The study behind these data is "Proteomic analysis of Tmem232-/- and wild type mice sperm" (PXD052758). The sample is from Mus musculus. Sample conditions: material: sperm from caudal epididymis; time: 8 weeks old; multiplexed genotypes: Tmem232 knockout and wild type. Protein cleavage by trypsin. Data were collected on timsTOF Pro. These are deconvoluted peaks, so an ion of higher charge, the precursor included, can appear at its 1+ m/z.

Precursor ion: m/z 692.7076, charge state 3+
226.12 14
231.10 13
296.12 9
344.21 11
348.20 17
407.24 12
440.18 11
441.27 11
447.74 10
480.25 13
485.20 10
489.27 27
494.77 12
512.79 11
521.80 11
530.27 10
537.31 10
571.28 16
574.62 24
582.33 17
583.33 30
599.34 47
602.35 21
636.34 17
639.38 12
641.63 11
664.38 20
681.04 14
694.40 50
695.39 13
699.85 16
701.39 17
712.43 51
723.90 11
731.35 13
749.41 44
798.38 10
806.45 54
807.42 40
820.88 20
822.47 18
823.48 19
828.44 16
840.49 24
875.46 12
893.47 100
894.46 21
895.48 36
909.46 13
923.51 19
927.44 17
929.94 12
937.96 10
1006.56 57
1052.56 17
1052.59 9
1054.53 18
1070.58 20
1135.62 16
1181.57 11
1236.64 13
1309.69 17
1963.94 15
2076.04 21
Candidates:
  ELKDLLQTELSGFLDVQK - very high
Molecular formula: C93H154N22O31 | Calculated monoisotopic mass: 2075.1150 Da | Matched intensity: 53% | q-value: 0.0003 | Protein: Protein S100-A1 (S100a1, P56565) | Protein positions: 33-50 | Observed mass: 2075.101 Da | Order not fixed by the main ion series: E1-L5, D15-K18
Marked peaks: y4 at 489.27, y5 at 602.35, y6 at 749.41, y7 at 806.45, y8 at 893.47, y9 at 1006.56, y10 at 1135.62, y11 at 1236.64, b5 at 599.34, b6 at 712.43, b7 at 840.49, b9 at 1070.58, y8-18 at 875.46, y9-18^2+ at 494.77, b6-18 at 694.40, b6-17 at 695.39, b6-17^2+ at 348.20, b7-18 at 822.47, b8-18 at 923.51, b9-18 at 1052.56, b10-18^2+ at 583.33, b12-18 at 1309.69, internal TE at 231.10